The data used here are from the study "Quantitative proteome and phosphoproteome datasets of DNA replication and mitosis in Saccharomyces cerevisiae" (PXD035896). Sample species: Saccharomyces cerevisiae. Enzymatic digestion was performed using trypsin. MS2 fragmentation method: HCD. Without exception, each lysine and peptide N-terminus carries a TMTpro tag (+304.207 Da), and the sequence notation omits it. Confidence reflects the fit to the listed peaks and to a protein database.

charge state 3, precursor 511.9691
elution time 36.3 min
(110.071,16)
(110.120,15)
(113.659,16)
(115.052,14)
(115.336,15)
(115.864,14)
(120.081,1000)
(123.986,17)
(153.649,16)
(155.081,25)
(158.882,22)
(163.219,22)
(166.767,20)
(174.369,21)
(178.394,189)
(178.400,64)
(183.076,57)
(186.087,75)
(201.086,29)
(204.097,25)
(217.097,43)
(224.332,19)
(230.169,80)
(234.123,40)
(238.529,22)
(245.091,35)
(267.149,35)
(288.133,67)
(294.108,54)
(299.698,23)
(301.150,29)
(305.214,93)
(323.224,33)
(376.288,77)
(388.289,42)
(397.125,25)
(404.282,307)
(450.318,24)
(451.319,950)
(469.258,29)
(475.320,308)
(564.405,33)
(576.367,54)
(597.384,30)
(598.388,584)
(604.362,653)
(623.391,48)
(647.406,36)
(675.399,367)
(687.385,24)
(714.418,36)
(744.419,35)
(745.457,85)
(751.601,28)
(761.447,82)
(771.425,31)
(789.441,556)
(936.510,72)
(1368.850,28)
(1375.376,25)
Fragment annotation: 451.319 y1+, 598.388 y2+, 299.698 y2++, 745.457 y3+, 404.282 b1+, 475.320 b2+, 604.362 b3+, 675.399 b4+, 789.441 b5+, 936.510 b6+, 771.425 b5-H2O+, 376.288 a1+, 576.367 a3+, 647.406 a4+, 761.447 a5+, 183.076 internal AE-H2O, 186.087 internal AN, 201.086 internal AE, 120.081 immonium F, 305.214 whole tag
Top hit: VAEANFFK
Posterior probability: 99%
Runners-up: none
Modified residues: only the fixed ones | Molecular formula: C60[13C]14H114N12[15N]4O18 | Monoisotopic mass: 1532.8848 Da | Error: +0.4 ppm | Share of listed intensity explained: 80% | Bonds covered: 7 of 7 | Measured neutral mass: 1532.885 Da